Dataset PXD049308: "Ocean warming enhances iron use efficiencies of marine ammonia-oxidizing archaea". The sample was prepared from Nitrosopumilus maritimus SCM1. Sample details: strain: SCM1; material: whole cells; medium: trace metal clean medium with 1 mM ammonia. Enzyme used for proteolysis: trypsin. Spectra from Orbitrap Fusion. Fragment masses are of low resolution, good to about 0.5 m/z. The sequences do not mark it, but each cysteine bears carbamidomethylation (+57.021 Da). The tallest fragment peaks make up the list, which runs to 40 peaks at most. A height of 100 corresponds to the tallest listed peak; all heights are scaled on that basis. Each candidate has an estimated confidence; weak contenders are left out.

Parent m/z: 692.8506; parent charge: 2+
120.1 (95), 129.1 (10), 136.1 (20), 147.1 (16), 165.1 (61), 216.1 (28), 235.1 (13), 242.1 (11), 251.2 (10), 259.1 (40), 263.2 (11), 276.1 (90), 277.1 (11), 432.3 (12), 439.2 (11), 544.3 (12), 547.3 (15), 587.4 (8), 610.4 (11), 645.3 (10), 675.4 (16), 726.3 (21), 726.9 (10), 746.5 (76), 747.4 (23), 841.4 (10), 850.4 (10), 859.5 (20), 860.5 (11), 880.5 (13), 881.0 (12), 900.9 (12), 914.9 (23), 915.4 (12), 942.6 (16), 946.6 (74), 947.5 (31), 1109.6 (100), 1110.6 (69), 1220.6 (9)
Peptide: FQYSIAQDWVK
Conf.: very high
PTMs: none | Error: +3.1 ppm | Bonds covered: 8 of 10 | Observed mass: 1383.687 Da
Interpreted peaks: 147.1 -> y(1), 432.3 -> y(3), 547.3 -> y(4), 675.4 -> y(5), 746.5 -> y(6), 859.5 -> y(7), 946.6 -> y(8), 1109.6 -> y(9), 276.1 -> b(2), 439.2 -> b(3), 129.1 -> y(1)-H2O, 841.4 -> y(7)-H2O, 610.4 -> y(10)-H2O 2+, 259.1 -> b(2)-NH3, 1220.6 -> b(10)-H2O or y(10)-NH3, 136.1 -> immonium Y, 747.4 -> y(6) M+1, 860.5 -> y(7) M+1, 947.5 -> y(8) M+1, 1110.6 -> y(9) M+1